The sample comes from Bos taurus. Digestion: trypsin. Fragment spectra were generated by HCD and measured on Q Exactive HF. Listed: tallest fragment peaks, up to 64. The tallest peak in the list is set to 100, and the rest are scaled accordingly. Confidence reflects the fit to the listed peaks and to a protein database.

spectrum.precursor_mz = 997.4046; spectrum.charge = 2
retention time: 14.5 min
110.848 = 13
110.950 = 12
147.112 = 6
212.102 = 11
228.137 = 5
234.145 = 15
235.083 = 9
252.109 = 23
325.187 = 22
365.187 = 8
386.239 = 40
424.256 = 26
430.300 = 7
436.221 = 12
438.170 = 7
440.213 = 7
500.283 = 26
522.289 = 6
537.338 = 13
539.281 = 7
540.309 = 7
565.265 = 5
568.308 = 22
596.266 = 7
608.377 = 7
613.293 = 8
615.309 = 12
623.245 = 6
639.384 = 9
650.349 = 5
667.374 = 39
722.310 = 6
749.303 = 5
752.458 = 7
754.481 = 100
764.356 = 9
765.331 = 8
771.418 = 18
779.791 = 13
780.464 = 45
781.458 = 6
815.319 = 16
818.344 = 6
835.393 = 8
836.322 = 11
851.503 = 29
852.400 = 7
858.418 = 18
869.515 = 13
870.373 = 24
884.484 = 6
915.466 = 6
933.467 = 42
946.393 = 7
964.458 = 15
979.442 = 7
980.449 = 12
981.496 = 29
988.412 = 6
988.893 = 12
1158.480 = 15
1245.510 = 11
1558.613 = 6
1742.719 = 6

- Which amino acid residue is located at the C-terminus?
  K = lysine.

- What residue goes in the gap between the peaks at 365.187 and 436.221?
  The gap amounts to 71.034; the matching residue is alanine (A) at residue mass 71.037.

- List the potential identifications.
  1) NHGESSHSPDMSYEAMSK, high, 99%

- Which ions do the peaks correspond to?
  147.112 -> y1, 234.145 -> y2, 235.083 -> b2-NH3, 252.109 -> b2, 365.187 -> y3, 436.221 -> y4, 438.170 -> b4, 565.265 -> y5, 749.303 -> b7, 779.791 -> b14++, 815.319 -> b15++, 836.322 -> b8, 946.393 -> y8, 988.412 -> precursor-H2O++, 988.893 -> precursor-NH3++, 1158.480 -> y10, 1245.510 -> y11, 1558.613 -> b14, 1742.719 -> y16

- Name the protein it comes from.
  sn-1-specific diacylglycerol lipase ABHD11 (ABHD11, Q3SZ73), residues 92 to 109.

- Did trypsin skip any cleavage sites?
  Zero missed sites.

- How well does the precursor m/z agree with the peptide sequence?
  The deviation from the calculated m/z of 997.4044 is +0.2 ppm.

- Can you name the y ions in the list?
  y1, y2, y3, y4, y5, y8, y10, y11 and y16.